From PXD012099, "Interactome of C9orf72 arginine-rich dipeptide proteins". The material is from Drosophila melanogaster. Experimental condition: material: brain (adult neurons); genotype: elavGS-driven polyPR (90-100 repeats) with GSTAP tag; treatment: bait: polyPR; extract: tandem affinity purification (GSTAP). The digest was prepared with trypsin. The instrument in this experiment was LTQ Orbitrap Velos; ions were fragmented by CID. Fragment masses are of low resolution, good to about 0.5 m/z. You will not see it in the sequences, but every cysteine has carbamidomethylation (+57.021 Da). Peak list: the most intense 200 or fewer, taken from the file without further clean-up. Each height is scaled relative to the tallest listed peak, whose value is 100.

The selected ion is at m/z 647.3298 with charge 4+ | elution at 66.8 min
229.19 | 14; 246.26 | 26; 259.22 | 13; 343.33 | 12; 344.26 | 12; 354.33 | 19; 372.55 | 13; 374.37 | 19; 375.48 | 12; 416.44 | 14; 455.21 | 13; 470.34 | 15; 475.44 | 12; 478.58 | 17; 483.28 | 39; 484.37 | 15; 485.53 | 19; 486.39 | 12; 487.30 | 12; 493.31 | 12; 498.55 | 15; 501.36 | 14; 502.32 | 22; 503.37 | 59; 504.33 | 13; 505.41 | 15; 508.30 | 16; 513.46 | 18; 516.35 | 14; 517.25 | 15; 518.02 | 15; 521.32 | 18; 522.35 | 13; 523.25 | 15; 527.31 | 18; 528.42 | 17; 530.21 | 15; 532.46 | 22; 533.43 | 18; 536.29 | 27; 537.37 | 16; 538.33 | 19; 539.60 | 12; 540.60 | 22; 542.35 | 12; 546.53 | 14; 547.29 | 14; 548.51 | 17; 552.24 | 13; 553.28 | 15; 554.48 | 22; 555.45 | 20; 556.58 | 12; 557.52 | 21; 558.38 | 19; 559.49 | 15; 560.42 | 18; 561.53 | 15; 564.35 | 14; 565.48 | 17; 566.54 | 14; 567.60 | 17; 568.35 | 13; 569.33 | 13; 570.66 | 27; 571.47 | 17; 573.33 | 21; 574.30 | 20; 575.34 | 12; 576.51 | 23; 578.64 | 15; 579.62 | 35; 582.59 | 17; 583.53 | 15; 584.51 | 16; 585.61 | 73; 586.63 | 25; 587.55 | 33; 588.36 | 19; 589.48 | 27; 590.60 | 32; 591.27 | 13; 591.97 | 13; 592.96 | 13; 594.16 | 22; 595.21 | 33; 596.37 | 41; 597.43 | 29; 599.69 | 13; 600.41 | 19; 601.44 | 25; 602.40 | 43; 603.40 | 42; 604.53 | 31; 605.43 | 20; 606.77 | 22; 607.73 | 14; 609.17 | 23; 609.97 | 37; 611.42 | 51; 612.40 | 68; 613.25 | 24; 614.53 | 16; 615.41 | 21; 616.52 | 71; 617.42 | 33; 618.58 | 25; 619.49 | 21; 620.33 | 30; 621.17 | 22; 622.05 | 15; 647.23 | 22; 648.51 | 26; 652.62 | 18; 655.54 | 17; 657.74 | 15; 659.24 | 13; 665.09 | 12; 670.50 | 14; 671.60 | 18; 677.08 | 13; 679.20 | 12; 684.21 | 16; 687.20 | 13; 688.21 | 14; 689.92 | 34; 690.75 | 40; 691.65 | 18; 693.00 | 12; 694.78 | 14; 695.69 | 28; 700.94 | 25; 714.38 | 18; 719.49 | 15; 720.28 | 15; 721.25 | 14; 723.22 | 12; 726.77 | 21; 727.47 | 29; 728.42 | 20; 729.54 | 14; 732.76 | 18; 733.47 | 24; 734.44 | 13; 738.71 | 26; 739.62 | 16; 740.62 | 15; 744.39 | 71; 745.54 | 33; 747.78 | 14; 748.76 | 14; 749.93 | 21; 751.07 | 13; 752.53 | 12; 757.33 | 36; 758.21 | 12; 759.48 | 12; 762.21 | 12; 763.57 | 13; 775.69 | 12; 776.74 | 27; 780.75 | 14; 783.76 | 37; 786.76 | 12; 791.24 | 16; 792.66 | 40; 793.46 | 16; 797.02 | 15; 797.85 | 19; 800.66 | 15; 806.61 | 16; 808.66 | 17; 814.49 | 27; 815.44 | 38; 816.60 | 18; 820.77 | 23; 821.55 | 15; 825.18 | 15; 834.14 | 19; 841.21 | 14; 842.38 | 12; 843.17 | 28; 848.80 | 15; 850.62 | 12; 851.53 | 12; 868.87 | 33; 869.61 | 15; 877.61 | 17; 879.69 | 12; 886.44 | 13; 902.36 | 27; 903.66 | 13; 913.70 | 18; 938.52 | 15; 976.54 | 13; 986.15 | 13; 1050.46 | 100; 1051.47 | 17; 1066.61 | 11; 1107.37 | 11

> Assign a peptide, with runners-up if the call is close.
* ELEELGERLEEAGGATSAQIELNK: 99%

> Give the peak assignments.
374.37 y3
483.28 b4-H2O
484.37 b4-H2O M+1
503.37 y4
504.33 y4 M+1
595.21 y12++
596.37 y17+++ or b5-H2O
616.52 y5
617.42 y5 M+1
744.39 y6
745.54 y6 M+1
757.33 b14++
792.66 b15++
815.44 y7
816.60 y7 M+1

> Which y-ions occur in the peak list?
y3, y4, y5, y6, y7 and y12.

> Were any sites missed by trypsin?
The sequence shows 1: after R8.

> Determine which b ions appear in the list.
b14 and b15.

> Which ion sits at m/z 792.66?
Peak at m/z 792.66, assigned b15++: the first 15 residues (ELEELGERLEEAGGA), charge 2+.